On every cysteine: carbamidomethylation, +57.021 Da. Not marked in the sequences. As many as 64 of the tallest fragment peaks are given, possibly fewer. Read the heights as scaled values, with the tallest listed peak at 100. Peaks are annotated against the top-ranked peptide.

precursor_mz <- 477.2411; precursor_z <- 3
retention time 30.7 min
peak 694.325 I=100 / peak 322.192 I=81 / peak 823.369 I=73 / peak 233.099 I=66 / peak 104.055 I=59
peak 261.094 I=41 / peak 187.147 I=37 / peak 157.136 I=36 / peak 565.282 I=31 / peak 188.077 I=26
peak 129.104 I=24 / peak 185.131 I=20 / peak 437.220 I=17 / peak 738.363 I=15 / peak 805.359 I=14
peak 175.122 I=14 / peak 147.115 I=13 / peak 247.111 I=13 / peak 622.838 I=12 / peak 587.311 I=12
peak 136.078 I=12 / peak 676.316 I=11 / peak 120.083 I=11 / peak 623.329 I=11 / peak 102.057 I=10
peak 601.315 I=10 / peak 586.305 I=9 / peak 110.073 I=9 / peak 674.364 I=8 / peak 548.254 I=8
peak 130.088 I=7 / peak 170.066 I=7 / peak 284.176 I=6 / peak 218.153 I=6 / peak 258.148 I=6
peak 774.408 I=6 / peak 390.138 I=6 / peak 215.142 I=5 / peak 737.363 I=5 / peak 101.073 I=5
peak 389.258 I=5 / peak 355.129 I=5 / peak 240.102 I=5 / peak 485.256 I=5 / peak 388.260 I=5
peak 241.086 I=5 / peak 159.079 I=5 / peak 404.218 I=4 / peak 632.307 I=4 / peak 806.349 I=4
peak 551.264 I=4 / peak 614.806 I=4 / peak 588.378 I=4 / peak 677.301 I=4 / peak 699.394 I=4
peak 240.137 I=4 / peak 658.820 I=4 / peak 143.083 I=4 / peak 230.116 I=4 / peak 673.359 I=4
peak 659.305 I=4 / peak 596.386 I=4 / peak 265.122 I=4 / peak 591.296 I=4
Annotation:
104.055 imm(M)
110.073 imm(H)
120.083 imm(F)
130.088 y1-NH3
147.115 y1
157.136 a2
185.131 b2
284.176 y2
Best candidate: IATGAFSHVM[Oxidation]DHK, probability 80%
Observed mass: 1428.701 Da

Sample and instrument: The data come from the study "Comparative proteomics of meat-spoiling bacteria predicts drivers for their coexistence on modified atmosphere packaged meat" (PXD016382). Sample conditions: material: bacterial cells; medium: meat simulation medium; time: exponential growth phase. The peptides come from proteins digested with trypsin. Spectra were acquired by HCD fragmentation; the instrument was Q Exactive HF-X.